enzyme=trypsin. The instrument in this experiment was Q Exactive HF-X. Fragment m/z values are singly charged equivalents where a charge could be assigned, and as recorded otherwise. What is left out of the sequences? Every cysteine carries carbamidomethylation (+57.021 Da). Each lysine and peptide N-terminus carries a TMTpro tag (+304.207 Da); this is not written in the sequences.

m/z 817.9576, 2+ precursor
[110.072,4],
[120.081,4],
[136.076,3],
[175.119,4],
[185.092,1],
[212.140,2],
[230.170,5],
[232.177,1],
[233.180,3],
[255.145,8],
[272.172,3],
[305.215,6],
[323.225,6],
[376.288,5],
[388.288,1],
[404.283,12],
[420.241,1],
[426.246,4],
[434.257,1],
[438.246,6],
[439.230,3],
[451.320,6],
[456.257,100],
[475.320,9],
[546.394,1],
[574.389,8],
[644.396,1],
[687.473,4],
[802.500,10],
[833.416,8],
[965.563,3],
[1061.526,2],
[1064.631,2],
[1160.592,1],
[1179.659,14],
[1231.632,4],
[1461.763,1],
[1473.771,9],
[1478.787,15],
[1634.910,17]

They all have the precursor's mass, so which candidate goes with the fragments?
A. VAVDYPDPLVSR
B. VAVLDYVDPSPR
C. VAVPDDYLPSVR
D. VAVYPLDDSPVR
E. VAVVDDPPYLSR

Which one? B, VAVLDYVDPSPR. Matches (b and y ions) = 7 for A, 15 for B, 7 for C, 7 for D and 7 for E.

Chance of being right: 0.99
Fragment assignments:
136.08,immonium Y
175.12,y1
185.09,int PS
255.15,y2-NH3
272.17,y2
305.22,tag ion
376.29,a1
404.28,b1
438.25,y4-H2O
439.23,y4-NH3
456.26,y4
475.32,b2
546.39,a3
574.39,b3
687.47,b4
802.50,b5
833.42,y7
965.56,b6
1061.53,y9
1064.63,b7
1160.59,y10
1179.66,b8
1231.63,y11
1634.91,prec